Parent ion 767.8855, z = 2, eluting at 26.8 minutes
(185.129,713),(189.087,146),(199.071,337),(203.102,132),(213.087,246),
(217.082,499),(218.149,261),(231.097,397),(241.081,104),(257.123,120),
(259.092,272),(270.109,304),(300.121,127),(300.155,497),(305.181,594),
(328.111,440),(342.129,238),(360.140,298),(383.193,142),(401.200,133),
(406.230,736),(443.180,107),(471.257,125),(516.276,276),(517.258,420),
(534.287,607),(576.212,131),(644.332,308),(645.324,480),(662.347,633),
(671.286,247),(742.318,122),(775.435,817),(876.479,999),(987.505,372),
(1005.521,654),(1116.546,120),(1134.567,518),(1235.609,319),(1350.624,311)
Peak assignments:
- y2 +AK, 218.149
- y3 +S, 305.181
- y4 +T, 406.230
- y5 +Q, 534.287
- y6 +Q, 662.347
- y7 +L, 775.435
- y8 +T, 876.479
- y9 +E, 1005.521
- y10 +E, 1134.567
- y11 +T, 1235.609
- b2 +LA, 185.129
- b3 +D, 300.155
- b4 +T, 401.200
- y5-18, 516.276
- y5-17, 517.258
- y6-18, 644.332
- y6-17, 645.324
- y9-18, 987.505
- y10-18, 1116.546
- b4-18, 383.193
- b7-18, 742.318
- int(TS), 189.087
- int(DT-18), 199.071
- int(TE-28), 203.102
- int(TE-18), 213.087
- int(DT), 217.082
- int(TE), 231.097
- int(EE-18), 241.081
- int(QQ), 257.123
- int(EE), 259.092
- int(TEE-18), 342.129
- int(TEE), 360.140
- int(TLQQ), 471.257
Candidate: LADTEETLQQTSAK, confident, 99%
PTMs: none
Elemental formula: C63H107N17O27
Explained intensity: 88%
Bonds covered: 11 of 13
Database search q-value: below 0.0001
Order not fixed by the main ion series: L1-A2, A13-K14

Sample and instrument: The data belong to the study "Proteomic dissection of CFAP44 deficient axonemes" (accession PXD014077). The sample originates from Leishmania mexicana MHOM/GT/2001/U1103. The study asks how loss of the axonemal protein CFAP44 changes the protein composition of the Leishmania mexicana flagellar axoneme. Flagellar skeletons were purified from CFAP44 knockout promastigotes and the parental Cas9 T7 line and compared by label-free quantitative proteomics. Conditions of this sample: strain: MHOM/GT/2001/U1103 Cas9 T7; material: flagellar skeletons (axonemes) of promastigotes; genotype: parental (Cas9 T7); extract: detergent- and salt-insoluble flagellar skeleton fraction. The peptides result from digestion with trypsin. The mass spectrometer used was Q Exactive, with HCD as the fragmentation method.